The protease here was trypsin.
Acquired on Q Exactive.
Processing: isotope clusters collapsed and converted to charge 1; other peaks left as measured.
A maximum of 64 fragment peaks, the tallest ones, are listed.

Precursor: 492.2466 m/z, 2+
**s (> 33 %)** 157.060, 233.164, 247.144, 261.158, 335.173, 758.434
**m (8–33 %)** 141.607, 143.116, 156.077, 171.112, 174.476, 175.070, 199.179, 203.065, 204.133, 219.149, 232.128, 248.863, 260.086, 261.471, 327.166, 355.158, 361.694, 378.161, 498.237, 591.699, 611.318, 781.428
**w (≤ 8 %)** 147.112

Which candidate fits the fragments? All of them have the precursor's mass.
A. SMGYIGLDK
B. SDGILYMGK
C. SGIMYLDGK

Best fit: B
Matched b and y ions stand at 1 for A, 8 for B and 2 for C.

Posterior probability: 99%
Labelled peaks: y(1) at 147.112, a(2) at 175.070, b(2) at 203.065, y(2) at 204.133, b(3) at 260.086, y(3) at 335.173, b(4)-H2O at 355.158, y(4) at 498.237, y(5) at 611.318, y(7) at 781.428